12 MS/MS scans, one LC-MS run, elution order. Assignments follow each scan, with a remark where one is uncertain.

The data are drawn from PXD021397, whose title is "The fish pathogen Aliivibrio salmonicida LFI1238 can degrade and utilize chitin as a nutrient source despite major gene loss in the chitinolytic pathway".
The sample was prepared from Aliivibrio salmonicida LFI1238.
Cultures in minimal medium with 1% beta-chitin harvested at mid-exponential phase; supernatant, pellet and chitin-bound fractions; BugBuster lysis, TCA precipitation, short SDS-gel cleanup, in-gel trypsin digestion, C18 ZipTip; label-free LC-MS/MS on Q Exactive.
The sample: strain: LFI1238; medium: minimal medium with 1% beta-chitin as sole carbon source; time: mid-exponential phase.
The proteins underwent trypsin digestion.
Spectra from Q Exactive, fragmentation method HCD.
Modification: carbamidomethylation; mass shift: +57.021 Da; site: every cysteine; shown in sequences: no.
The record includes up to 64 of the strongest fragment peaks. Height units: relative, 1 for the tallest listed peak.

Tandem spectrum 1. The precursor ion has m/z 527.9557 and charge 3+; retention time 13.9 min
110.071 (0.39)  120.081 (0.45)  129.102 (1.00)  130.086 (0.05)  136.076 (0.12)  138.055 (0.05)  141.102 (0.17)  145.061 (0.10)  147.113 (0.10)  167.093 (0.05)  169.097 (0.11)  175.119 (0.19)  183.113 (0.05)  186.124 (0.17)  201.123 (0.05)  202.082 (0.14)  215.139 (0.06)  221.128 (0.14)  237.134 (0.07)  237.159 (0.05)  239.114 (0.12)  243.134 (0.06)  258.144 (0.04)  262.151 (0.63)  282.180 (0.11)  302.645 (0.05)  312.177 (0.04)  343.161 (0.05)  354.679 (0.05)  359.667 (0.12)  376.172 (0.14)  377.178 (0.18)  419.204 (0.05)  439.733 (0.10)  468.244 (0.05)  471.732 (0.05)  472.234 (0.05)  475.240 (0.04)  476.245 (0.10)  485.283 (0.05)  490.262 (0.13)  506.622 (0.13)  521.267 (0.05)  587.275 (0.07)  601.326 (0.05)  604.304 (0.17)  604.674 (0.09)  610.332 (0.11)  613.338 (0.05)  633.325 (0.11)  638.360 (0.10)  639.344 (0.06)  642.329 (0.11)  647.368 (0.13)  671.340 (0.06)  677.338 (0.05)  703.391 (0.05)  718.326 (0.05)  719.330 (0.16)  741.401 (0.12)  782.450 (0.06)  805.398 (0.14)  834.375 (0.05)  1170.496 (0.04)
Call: KMPKM[+15.9949]YLDILASR
Match confidence: about even
Also possible: nothing close
Annotation: 136.076 = immonium Y; 175.119 = y1; 262.151 = y2; 485.283 = b4; 506.622 = prec-CH4SO+++; 613.338 = y10++
Likely co-fragmented peptide: THHVENFDQVDSR, 3+, precursor 528.58. Ions: 239.114 = b2; 376.172 = b3; 377.178 = y3; 475.240 = b4; 476.245 = y4; 604.304 = y5; 718.326 = b6; 719.330 = y6

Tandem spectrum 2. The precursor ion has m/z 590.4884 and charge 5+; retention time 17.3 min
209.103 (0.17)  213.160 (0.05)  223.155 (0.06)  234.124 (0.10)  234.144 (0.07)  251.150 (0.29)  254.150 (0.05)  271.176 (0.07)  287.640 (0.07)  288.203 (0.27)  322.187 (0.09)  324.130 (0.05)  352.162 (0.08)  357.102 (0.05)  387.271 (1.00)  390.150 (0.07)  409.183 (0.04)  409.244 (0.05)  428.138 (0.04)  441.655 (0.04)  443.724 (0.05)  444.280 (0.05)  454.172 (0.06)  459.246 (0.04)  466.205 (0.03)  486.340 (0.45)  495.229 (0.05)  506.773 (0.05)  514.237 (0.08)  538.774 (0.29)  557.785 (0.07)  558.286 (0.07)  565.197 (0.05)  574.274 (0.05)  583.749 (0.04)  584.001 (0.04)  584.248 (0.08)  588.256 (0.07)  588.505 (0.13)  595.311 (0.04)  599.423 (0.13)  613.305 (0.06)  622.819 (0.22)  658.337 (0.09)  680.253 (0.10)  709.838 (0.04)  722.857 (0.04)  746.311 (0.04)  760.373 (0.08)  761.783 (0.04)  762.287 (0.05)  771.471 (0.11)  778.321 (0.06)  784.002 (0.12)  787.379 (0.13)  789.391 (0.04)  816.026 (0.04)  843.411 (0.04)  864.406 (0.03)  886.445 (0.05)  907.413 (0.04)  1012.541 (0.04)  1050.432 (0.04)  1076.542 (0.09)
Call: not identified

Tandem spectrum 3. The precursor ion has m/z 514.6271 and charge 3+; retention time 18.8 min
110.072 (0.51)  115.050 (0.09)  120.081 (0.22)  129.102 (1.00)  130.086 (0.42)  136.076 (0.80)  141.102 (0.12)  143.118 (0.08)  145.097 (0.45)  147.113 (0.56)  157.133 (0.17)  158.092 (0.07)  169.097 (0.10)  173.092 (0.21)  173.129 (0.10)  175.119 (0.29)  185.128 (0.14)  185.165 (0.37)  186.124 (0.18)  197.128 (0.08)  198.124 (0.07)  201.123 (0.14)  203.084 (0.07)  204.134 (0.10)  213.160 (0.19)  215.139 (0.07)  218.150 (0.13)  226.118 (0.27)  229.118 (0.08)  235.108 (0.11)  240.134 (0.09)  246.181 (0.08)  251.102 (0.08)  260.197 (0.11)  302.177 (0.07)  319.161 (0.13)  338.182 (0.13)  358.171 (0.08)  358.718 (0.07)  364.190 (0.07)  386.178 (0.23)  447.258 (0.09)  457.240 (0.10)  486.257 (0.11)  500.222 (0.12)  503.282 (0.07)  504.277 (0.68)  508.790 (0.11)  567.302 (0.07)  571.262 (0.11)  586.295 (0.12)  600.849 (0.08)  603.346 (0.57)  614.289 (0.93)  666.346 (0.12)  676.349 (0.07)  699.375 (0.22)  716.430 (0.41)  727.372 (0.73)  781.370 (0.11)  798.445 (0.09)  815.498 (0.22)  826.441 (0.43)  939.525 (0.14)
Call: no peptide assigned

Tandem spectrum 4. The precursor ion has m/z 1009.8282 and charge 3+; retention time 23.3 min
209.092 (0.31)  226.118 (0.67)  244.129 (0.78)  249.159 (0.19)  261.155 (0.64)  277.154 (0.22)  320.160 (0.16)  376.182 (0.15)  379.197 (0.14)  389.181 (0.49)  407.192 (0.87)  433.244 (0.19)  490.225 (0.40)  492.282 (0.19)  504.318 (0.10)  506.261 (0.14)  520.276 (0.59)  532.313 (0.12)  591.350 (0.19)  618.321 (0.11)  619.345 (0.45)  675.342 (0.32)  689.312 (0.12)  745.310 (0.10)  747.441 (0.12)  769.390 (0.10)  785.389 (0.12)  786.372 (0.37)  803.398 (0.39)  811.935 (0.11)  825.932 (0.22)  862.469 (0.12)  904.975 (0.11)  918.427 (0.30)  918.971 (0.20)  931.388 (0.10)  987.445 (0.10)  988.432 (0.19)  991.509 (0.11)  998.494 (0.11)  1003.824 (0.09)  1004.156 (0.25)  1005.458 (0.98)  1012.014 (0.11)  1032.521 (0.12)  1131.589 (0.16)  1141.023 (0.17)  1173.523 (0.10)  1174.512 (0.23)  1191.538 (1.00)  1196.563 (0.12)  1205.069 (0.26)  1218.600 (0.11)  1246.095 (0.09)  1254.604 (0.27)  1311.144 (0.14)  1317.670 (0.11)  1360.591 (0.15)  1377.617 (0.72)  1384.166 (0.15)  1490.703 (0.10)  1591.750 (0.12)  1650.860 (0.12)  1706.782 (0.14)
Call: no confident match

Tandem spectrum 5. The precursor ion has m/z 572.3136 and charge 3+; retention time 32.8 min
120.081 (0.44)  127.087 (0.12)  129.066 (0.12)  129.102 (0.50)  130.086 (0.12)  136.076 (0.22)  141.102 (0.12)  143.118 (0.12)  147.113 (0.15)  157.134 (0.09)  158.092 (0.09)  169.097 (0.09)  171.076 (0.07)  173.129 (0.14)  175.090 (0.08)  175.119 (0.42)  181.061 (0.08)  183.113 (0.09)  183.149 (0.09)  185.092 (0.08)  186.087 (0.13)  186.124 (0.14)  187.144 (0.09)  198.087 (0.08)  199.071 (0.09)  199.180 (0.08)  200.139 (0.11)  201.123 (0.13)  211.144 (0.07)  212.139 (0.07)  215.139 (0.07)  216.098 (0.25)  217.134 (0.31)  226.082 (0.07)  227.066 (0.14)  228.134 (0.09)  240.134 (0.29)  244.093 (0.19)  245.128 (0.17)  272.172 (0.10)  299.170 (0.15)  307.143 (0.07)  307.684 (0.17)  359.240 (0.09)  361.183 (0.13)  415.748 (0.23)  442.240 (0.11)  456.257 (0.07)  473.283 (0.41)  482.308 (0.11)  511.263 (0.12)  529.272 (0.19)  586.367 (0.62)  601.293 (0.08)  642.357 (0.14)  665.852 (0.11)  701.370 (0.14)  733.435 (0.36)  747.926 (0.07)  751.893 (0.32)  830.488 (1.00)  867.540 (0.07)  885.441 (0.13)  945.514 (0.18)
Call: VLLVGCGKERELGER
Match confidence: about even
Also possible: nothing close
Annotation: 158.092 = y1-NH3; 175.119 = y1; 361.183 = y3; 456.257 = y4-H2O; 642.357 = b6; 751.893 = y13++

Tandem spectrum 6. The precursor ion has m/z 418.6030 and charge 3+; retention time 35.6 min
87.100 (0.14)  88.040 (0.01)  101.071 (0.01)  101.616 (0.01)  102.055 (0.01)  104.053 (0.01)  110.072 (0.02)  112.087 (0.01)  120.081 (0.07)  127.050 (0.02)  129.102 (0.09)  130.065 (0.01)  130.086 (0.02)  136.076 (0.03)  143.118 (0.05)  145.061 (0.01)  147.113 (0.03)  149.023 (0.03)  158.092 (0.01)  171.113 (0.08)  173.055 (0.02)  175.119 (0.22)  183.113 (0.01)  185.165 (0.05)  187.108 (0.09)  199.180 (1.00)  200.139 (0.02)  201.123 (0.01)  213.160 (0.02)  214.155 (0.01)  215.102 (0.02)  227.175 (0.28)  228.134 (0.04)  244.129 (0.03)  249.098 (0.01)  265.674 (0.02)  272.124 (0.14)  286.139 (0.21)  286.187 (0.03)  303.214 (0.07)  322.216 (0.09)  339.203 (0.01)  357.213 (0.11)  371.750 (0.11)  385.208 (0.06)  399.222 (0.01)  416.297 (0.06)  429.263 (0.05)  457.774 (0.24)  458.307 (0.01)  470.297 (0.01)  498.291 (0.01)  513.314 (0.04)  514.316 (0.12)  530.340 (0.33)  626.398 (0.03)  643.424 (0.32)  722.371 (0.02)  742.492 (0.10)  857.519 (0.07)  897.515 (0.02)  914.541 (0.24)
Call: IGLLATPATIKR
Match confidence: highly likely
Also possible: nothing close
Annotation: 112.087 = immonium R-NH3; 143.118 = a2; 158.092 = y1-NH3; 171.113 = b2; 175.119 = y1; 200.139 = y3-NH3++; 286.187 = y2-NH3; 303.214 = y2; 416.297 = y3; 429.263 = y8++; 857.519 = y8

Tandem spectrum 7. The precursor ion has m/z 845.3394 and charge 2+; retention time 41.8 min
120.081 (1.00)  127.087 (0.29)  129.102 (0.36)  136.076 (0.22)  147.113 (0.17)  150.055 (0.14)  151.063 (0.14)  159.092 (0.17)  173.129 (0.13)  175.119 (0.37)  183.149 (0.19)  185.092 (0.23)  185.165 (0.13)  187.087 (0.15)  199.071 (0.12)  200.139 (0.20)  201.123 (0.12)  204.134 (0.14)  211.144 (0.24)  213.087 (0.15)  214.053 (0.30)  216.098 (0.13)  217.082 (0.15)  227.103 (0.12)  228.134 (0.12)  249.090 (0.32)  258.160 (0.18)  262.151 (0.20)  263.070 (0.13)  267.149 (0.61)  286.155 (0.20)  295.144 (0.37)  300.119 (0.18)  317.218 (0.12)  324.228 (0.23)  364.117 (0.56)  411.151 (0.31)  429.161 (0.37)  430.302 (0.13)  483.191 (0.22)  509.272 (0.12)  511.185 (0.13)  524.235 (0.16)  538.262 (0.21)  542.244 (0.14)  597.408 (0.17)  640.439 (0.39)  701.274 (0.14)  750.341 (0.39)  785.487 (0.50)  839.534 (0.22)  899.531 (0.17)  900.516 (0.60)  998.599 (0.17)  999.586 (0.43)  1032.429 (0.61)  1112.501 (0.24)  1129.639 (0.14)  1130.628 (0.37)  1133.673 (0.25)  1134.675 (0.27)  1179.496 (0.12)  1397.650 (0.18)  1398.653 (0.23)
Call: no confident match

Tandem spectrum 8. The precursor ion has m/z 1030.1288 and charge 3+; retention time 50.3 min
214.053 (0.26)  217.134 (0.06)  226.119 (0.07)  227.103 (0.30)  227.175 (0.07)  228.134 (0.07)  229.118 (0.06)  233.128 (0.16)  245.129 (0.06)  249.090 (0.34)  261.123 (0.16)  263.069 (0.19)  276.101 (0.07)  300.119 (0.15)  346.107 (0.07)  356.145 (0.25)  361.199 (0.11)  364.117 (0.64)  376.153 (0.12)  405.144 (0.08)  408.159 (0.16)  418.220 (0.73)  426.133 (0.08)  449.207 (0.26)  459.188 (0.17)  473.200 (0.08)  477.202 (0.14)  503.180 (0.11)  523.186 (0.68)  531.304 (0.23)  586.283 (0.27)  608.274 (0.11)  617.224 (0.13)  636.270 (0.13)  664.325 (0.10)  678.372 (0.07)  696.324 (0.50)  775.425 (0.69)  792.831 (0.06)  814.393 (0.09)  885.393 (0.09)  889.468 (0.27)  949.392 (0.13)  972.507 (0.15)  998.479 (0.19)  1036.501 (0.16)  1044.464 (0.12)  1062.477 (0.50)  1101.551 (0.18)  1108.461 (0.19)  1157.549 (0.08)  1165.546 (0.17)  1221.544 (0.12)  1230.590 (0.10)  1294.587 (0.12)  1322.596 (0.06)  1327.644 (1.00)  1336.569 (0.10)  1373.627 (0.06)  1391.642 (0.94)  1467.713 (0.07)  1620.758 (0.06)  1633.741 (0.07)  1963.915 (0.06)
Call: unassigned

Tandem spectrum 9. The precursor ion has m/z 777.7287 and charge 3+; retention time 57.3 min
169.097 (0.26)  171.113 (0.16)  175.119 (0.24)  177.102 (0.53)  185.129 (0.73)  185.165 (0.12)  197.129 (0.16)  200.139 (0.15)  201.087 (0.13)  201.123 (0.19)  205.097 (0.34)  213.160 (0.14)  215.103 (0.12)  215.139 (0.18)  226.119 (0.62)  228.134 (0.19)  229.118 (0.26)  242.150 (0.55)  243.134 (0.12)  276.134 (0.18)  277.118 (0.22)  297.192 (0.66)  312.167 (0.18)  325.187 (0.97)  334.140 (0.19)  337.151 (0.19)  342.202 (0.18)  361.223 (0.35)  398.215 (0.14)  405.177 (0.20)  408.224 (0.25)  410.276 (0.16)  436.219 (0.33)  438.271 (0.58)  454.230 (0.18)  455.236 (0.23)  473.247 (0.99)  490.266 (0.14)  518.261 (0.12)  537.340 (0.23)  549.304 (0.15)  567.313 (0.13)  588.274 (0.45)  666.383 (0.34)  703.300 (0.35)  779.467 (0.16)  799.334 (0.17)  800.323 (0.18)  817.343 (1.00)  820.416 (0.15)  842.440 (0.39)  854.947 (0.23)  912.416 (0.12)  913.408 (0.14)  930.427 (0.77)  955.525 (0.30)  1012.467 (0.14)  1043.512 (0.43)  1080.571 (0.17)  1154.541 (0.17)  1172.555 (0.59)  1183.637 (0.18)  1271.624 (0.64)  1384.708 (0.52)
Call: unknown

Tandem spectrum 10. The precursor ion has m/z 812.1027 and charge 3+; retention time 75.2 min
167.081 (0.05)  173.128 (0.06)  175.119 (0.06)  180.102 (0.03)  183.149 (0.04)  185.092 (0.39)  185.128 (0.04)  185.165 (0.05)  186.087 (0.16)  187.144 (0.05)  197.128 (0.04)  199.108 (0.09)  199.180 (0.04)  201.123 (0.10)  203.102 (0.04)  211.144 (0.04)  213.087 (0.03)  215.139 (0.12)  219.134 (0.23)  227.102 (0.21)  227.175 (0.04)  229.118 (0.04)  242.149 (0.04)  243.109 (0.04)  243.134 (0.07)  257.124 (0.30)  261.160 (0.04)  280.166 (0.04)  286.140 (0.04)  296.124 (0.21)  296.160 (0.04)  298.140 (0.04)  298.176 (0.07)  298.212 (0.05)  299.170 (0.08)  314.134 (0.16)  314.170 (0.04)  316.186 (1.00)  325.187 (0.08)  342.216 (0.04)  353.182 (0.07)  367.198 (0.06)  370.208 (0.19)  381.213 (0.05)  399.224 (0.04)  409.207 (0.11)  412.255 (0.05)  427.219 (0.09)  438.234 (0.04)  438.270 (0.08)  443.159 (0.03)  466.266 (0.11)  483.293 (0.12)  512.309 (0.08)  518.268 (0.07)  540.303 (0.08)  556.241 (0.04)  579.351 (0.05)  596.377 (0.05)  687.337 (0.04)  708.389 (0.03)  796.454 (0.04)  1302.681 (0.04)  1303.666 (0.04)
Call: no reliable match

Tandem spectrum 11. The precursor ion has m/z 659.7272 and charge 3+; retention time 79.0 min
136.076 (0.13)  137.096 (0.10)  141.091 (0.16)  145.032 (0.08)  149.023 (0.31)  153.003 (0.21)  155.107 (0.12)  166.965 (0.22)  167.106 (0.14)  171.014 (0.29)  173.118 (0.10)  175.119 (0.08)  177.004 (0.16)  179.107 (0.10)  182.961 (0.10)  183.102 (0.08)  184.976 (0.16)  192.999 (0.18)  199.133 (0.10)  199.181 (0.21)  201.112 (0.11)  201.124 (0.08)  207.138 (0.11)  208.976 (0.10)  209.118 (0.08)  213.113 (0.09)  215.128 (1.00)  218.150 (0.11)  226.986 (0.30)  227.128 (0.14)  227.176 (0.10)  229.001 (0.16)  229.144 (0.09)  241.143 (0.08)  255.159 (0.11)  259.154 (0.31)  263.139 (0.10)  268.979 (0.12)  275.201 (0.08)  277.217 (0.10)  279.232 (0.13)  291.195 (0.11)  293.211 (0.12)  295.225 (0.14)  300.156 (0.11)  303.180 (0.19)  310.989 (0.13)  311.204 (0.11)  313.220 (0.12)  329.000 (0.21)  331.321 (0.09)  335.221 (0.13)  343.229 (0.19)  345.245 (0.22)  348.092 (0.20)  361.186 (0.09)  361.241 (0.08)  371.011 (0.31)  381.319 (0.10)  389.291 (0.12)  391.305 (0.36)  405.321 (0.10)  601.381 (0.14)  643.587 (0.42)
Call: unidentified

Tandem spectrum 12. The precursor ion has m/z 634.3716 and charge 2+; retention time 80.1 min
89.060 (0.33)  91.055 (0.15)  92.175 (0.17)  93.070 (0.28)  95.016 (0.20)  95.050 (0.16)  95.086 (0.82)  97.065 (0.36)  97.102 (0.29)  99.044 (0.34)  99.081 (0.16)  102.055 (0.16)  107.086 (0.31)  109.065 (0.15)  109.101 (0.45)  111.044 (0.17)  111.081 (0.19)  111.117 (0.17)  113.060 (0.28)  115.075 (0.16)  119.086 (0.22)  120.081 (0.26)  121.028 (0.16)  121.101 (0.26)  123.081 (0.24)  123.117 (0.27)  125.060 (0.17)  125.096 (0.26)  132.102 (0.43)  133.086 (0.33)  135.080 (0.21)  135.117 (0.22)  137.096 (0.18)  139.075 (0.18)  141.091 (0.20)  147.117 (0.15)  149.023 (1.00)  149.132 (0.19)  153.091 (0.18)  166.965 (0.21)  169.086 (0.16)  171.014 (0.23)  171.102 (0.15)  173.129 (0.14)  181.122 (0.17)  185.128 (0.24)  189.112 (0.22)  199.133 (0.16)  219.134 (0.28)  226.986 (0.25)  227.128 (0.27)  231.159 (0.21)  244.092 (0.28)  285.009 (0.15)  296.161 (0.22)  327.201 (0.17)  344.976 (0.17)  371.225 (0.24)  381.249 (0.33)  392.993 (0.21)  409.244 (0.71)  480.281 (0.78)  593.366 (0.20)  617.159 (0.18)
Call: unknown